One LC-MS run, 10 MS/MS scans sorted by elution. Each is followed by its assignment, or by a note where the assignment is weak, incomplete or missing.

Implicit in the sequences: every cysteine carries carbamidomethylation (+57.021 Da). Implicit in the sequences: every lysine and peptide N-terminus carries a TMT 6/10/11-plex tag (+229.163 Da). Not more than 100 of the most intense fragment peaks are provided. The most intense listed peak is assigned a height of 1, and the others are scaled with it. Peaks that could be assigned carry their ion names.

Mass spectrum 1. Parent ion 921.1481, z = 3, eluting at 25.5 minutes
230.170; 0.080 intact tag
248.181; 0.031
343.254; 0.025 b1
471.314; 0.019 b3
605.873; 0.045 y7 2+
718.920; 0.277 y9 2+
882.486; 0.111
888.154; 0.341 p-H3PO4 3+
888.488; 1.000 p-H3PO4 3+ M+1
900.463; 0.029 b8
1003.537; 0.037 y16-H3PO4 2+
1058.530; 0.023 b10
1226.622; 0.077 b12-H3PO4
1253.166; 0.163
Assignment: LGAGEGGEASVS[Phospho]PEKTSTTSK as its M+1 isotope (prob. 0.90)
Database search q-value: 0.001
Taxon: Homo sapiens
Precursor neutral mass: 2760.422 Da (M+1 peak)

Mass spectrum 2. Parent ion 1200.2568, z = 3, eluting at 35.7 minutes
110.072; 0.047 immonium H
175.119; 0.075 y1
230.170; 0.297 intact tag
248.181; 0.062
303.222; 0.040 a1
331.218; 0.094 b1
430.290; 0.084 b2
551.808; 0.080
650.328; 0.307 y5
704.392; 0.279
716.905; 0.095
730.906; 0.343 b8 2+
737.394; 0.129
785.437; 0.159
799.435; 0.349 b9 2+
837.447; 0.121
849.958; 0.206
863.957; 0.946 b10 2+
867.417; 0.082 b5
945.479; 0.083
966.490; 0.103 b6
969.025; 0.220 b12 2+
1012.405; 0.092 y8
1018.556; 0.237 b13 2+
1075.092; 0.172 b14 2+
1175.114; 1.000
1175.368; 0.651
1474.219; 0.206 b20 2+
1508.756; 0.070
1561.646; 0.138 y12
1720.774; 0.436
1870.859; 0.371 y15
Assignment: TVYCNVHKHEPLVLFCESCDTLTCR as its M+2 isotope (prob. 0.99)
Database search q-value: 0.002
Taxon: Homo sapiens
Precursor neutral mass: 3597.749 Da (M+2 peak)

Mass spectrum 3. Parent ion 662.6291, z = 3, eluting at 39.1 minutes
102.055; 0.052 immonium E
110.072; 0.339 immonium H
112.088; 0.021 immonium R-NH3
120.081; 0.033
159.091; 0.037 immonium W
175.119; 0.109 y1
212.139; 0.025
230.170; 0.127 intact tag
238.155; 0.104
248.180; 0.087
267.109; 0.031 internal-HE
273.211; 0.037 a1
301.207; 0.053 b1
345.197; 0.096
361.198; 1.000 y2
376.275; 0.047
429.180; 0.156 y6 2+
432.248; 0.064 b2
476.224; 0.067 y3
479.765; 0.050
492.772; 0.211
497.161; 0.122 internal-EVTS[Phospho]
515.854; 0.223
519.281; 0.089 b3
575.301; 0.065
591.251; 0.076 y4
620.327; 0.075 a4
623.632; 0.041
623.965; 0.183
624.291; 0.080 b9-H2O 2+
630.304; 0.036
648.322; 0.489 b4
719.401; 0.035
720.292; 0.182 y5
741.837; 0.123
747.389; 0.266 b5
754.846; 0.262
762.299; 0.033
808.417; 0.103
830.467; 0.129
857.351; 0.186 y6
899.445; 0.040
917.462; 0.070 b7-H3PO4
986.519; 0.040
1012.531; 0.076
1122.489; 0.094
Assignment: AMSEVTS[Phospho]LHEDDWR as its M+1 isotope (prob. 0.80) / AMSEVT[Phospho]SLHEDDWR as its M+1 isotope (prob. 0.20)
Same sequence; the site is what is uncertain.
Taxon: Homo sapiens
Precursor neutral mass: 1984.865 Da (M+1 peak)

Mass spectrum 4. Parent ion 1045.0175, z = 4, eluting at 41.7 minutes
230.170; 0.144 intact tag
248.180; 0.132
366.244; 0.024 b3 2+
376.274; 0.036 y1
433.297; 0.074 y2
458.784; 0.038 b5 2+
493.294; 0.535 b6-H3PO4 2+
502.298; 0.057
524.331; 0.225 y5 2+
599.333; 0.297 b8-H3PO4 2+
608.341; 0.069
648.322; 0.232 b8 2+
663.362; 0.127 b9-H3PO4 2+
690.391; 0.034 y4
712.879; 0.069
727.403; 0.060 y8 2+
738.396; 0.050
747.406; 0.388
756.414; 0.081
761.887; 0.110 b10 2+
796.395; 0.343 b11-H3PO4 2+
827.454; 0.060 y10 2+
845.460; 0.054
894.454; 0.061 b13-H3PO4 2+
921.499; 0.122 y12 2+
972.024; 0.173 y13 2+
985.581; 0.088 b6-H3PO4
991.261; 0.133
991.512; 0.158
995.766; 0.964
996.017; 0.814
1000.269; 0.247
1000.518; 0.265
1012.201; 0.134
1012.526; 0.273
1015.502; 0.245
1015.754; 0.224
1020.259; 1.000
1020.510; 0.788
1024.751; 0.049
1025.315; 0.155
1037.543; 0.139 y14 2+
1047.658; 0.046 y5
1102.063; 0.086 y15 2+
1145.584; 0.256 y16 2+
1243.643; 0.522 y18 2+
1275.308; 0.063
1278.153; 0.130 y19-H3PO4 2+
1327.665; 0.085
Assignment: SGKQGS[Phospho]PDQVS[Phospho]PVSEMTSTSLYQDKQEGK as its M+2 isotope (prob. 0.85) / S[Phospho]GKQGSPDQVS[Phospho]PVSEMTSTSLYQDKQEGK as its M+2 isotope (prob. 0.10)
Same sequence; the site is what is uncertain.
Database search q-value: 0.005
Taxon: Homo sapiens
Precursor neutral mass: 4176.041 Da (M+2 peak)

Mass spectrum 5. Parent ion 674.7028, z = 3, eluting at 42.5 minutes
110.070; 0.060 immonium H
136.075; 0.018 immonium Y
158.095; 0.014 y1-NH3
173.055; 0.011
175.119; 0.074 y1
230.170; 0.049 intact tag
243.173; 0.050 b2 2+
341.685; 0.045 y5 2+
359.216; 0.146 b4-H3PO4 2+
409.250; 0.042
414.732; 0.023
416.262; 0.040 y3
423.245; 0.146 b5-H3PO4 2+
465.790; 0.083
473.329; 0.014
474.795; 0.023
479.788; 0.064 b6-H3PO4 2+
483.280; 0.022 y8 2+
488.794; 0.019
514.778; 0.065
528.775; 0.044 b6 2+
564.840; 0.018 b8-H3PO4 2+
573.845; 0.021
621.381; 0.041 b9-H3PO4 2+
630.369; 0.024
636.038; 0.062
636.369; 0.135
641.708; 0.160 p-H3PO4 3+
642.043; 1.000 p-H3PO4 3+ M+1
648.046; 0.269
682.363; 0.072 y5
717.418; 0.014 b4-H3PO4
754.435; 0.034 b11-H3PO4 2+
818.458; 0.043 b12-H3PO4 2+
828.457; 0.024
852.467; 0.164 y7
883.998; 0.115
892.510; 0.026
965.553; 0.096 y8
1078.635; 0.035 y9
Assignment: VRYS[Phospho]QLLGLHEQLR as its M+1 isotope (prob. 0.95)
Taxon: Homo sapiens
Precursor neutral mass: 2021.087 Da (M+1 peak)

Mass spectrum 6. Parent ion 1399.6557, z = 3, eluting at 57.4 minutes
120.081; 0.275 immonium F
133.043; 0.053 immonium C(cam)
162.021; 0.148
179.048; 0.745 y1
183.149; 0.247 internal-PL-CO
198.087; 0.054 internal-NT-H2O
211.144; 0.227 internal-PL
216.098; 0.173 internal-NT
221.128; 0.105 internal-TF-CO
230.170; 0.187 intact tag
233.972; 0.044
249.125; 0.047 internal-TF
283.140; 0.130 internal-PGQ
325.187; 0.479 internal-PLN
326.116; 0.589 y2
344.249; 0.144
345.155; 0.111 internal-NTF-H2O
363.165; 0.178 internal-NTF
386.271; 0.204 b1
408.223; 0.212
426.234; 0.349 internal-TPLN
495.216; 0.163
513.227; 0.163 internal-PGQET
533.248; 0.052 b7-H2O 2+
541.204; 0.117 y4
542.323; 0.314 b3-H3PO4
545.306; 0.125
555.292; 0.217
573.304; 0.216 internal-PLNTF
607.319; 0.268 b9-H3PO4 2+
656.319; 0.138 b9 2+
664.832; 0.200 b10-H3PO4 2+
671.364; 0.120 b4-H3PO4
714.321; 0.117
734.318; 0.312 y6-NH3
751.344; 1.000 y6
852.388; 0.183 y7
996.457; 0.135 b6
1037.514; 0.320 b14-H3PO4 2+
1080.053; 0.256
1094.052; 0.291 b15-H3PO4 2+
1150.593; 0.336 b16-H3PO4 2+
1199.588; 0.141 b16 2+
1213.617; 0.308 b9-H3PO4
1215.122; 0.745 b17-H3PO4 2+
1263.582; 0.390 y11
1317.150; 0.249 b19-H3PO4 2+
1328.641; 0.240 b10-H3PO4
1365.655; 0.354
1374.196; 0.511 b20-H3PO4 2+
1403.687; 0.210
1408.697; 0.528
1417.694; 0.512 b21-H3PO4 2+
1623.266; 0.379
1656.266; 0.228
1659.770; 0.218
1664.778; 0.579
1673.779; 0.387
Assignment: RSS[Phospho]ENLSLDDCNKNLIEGFNSPGQETPLNTFC as its M+2 isotope (prob. 0.40) / RS[Phospho]SENLSLDDCNKNLIEGFNSPGQETPLNTFC as its M+2 isotope (prob. 0.35) / RSSENLS[Phospho]LDDCNKNLIEGFNSPGQETPLNTFC as its M+2 isotope (prob. 0.20)
Same sequence; the site is what is uncertain.
Taxon: Homo sapiens
Precursor neutral mass: 4195.945 Da (M+2 peak)

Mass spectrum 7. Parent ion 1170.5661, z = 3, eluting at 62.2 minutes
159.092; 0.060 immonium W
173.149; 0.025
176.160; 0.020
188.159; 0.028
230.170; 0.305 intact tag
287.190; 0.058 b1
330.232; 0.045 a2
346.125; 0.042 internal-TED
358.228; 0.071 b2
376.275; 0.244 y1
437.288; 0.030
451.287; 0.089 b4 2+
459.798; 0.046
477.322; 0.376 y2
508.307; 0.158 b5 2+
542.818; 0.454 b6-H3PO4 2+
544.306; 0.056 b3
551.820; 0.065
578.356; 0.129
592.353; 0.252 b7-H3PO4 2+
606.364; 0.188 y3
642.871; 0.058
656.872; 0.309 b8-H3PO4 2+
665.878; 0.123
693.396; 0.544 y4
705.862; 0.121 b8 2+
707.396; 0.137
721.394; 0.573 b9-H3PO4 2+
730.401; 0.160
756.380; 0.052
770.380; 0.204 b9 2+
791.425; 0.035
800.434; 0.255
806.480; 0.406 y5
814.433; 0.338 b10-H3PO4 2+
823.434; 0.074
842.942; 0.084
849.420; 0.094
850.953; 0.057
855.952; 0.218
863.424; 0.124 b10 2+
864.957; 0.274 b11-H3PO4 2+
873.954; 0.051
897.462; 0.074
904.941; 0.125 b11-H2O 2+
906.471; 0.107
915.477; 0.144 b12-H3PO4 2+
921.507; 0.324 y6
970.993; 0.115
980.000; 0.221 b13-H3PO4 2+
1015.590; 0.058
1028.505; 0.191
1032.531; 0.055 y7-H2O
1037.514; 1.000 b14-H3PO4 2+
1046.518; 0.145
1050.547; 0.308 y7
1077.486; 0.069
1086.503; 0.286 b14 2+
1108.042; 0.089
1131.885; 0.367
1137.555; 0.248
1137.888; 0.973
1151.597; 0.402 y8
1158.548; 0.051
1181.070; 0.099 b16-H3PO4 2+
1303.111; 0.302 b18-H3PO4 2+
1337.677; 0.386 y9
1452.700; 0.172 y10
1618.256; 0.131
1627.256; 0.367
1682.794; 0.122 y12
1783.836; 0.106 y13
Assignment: GAWKNS[Phospho]VEEWTTEDWTEDLSETK as its M+1 isotope (prob. 0.99)
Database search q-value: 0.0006
Taxon: Homo sapiens
Precursor neutral mass: 3508.676 Da (M+1 peak)

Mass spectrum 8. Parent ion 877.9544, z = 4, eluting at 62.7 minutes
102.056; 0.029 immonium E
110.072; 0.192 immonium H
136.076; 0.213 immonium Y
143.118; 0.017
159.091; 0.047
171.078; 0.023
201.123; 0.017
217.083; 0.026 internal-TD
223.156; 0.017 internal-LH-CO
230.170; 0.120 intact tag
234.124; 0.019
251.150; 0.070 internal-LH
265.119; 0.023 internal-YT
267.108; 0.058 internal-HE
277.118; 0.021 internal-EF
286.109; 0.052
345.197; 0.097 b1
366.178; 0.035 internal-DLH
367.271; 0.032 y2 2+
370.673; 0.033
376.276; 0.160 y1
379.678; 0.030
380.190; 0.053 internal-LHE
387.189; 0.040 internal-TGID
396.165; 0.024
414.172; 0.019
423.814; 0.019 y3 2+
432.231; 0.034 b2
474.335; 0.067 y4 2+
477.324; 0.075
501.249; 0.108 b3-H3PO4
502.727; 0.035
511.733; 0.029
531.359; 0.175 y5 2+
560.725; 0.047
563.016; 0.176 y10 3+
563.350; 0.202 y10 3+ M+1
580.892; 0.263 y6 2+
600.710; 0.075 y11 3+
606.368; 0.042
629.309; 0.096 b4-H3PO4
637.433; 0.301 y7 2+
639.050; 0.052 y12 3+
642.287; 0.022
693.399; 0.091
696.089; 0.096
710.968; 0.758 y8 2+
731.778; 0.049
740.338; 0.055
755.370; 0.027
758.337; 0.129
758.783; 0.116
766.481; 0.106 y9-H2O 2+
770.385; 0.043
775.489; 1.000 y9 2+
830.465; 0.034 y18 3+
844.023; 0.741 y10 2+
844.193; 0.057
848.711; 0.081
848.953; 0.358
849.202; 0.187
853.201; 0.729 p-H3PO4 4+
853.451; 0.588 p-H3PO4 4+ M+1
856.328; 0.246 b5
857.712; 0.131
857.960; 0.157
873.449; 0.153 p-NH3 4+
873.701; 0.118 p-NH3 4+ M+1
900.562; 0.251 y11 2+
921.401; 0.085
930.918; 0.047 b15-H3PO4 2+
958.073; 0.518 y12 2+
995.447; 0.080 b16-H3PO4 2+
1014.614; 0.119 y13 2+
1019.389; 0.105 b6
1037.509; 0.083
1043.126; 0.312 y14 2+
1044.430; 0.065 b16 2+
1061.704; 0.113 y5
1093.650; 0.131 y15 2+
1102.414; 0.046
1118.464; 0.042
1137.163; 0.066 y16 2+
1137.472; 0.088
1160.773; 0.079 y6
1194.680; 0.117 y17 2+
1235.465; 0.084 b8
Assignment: DSS[Phospho]QEYTDSTGIDLHEFLVNTLKK as its M+1 isotope (prob. 0.90) / DS[Phospho]SQEYTDSTGIDLHEFLVNTLKK as its M+1 isotope (prob. 0.05)
Same sequence; the site is what is uncertain.
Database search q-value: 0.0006
Taxon: Homo sapiens
Precursor neutral mass: 3507.788 Da (M+1 peak)

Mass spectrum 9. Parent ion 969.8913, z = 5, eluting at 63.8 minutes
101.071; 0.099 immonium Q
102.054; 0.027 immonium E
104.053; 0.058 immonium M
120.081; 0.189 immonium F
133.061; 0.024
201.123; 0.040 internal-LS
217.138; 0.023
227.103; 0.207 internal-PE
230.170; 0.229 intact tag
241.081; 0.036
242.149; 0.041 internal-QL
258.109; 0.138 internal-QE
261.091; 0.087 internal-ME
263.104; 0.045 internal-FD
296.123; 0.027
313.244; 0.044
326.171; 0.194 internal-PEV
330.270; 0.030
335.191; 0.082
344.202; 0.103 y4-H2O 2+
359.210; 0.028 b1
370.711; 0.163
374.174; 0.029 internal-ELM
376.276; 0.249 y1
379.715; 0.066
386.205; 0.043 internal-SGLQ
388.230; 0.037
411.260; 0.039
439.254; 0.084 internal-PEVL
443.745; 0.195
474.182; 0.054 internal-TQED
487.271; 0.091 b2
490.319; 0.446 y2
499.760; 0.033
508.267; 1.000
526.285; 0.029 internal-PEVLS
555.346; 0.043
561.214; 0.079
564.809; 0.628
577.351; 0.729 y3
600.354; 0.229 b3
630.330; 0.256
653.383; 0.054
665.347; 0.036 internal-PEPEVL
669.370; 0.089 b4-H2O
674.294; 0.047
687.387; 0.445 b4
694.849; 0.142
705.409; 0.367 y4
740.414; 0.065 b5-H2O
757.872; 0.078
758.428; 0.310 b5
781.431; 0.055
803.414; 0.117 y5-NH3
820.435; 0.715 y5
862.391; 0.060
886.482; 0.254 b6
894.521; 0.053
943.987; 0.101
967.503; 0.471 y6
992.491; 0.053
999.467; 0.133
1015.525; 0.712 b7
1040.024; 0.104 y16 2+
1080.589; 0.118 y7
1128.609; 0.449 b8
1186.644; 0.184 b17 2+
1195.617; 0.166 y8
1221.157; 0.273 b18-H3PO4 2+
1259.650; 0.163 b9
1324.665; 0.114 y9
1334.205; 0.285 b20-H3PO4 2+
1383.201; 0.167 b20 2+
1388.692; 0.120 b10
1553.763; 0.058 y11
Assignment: EQLSAQELMESGLQIQKS[Phospho]PEPEVLSTQEDLFDQSNK as its M+2 isotope (prob. 0.90) / EQLSAQELMES[Phospho]GLQIQKSPEPEVLSTQEDLFDQSNK as its M+2 isotope (prob. 0.05)
Same sequence; the site is what is uncertain.
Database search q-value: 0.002
Taxon: Homo sapiens
Precursor neutral mass: 4844.420 Da (M+2 peak)

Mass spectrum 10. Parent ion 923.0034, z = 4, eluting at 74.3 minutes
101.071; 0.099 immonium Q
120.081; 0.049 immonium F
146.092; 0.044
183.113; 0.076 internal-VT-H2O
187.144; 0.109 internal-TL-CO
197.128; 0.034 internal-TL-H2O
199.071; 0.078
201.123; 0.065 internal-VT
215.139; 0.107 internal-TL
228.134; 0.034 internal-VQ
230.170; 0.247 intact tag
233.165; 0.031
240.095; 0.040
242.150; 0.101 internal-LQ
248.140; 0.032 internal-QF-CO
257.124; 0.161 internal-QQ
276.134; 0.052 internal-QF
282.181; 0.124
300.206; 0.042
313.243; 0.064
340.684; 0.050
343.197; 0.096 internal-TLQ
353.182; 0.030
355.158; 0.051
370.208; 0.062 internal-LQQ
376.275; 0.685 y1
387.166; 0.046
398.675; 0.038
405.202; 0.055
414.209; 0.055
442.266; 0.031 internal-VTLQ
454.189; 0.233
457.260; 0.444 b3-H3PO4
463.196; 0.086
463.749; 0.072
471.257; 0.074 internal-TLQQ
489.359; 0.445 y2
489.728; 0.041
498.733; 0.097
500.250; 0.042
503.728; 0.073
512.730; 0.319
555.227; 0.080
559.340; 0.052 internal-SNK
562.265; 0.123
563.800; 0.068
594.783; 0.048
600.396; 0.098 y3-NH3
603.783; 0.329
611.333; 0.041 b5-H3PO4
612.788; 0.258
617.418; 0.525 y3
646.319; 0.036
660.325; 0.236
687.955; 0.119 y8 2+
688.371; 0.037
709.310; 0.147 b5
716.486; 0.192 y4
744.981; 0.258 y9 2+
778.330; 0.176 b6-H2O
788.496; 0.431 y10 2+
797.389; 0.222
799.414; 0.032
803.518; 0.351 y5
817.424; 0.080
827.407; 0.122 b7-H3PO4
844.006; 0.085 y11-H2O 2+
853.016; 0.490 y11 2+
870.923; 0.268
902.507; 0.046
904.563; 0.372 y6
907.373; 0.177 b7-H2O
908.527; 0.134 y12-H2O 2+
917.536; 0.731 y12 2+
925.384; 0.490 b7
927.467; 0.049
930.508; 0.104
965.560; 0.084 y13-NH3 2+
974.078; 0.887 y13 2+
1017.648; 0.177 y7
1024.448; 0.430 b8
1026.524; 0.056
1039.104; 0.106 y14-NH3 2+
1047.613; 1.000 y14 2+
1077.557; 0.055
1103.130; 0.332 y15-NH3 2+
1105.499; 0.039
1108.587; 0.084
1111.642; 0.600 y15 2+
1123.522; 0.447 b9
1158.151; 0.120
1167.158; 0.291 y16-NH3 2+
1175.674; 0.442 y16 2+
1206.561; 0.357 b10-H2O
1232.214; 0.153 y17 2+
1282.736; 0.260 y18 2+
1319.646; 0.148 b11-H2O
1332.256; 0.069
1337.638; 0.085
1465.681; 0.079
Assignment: TGS[Phospho]PGSEVVTLQQFLEESNKLTSVQIK as its M+2 isotope (prob. 0.85) / T[Phospho]GSPGSEVVTLQQFLEESNKLTSVQIK as its M+2 isotope (prob. 0.10)
Same sequence; the site is what is uncertain.
Taxon: Homo sapiens
Precursor neutral mass: 3687.984 Da (M+2 peak)

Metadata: The analysed material came from Homo sapiens. The study compares two structurally related multi-kinase inhibitors, foretinib and cabozantinib, in lung cancer cells to explain their different anticancer activity. This dataset holds IMAC phosphoproteomics of H1155 cells treated with either drug or DMSO in duplicate, with all six samples combined in one TMT 6-plex pool and split into fractions. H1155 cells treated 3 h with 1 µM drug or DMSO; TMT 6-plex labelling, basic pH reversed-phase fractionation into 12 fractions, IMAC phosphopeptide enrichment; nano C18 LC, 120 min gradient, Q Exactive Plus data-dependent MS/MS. Experimental condition: strain: NCI-H1155; material: cells; health: lung cancer cell line; dose: 1 µM; time: 3 h; extract: IMAC phosphopeptide enrichment; tmt channels: DMSO vehicle, foretinib, cabozantinib (duplicates each). Proteolysis: trypsin.